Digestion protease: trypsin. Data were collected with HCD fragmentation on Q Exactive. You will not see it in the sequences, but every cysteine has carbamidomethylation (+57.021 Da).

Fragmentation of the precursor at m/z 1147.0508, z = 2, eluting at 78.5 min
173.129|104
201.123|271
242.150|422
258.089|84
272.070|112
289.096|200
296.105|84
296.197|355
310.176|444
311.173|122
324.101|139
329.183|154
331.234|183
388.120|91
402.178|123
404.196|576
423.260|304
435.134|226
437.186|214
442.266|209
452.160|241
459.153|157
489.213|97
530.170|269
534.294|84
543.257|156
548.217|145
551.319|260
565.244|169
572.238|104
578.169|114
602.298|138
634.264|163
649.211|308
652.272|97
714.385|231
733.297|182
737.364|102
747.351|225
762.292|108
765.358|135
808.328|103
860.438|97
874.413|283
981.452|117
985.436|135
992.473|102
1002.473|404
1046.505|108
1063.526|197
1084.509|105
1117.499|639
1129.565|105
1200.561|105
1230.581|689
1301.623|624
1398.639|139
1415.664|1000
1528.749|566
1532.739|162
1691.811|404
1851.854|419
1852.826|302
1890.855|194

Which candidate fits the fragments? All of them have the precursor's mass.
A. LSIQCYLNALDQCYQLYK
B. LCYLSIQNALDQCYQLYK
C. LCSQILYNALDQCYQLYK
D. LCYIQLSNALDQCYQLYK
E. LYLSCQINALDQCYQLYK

A fits best. Matched b and y ions: 18 for A, 13 for B, 15 for C, 13 for D and 14 for E.

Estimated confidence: 0.99
Fragment annotation: 173.129 = a2; 201.123 = b2; 242.150 = internal-IQ; 289.096 = internal-QC; 296.105 = internal-CY-CO; 296.197 = b3-H2O; 310.176 = y2; 311.173 = internal-SIQ-H2O; 324.101 = internal-CY; 329.183 = internal-SIQ; 402.178 = internal-IQC; 423.260 = y3; 437.186 = internal-CYL; 442.266 = b4; 452.160 = internal-QCY; 489.213 = internal-SIQC; 534.294 = y4-NH3; 551.319 = y4; 565.244 = internal-IQCY; 602.298 = b5; 714.385 = y5; 737.364 = a6; 747.351 = b6-H2O; 765.358 = b6; 860.438 = b7-H2O; 874.413 = y6; 981.452 = y15-H2O 2+; 985.436 = y7-NH3; 1002.473 = y7; 1046.505 = b9-NH3; 1063.526 = b9; 1117.499 = y8; 1230.581 = y9; 1301.623 = y10; 1398.639 = y11-NH3; 1415.664 = y11; 1528.749 = y12; 1691.811 = y13; 1851.854 = y14; 1852.826 = b15-H2O